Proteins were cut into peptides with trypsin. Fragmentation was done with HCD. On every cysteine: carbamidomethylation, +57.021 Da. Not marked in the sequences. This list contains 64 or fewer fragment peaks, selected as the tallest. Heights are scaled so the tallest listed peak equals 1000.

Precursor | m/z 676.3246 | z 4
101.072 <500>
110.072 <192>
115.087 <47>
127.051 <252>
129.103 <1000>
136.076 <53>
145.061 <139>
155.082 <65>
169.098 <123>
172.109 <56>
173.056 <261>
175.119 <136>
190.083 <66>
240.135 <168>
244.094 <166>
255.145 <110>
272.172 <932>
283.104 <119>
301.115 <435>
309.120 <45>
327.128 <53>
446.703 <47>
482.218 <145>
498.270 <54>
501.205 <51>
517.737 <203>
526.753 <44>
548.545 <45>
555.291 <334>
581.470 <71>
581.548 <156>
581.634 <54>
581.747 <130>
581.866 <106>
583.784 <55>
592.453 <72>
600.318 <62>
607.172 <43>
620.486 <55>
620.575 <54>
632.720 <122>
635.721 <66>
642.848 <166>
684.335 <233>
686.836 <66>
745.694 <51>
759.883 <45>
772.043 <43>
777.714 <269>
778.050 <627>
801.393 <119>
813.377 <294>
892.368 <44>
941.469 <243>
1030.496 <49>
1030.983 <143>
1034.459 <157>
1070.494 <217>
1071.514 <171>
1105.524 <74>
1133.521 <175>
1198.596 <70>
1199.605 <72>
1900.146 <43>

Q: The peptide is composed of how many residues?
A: Residue count: 25.

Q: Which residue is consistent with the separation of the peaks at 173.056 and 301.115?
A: It works out to 128.059, which fits glutamine (Q) (residue mass 128.059).

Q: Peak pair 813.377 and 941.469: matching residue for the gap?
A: The step is 128.092; lysine (K) has residue mass 128.095 and matches it.

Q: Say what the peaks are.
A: 175.119 (y1), 272.172 (y2), 498.270 (y4), 555.291 (y5), 684.335 (y6), 813.377 (y7), 941.469 (y8), 1198.596 (y10), 777.714 (y21+++), 801.393 (y22+++), 173.056 (b2), 301.115 (b3), 255.145 (y2-NH3), 526.753 (y9-H2O++), 283.104 (b3-H2O), 145.061 (a2), 155.082 (int PG), 169.098 (int AP), 244.094 (int DQ), 101.072 (Imm-Q), 110.072 (Imm-H), 778.050 (y21+++ 13C), 1199.605 (y10 13C)

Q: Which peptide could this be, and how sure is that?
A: GDQAPGHDREAEAAVKEKEEGPEPR
Estimated confidence: confident, 99%

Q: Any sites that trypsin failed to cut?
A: Uncut after R9, K16 and K18; total 3.

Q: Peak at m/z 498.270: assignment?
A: mz=498.270; ion=y4; description=the last 4 residues (PEPR), charge 1+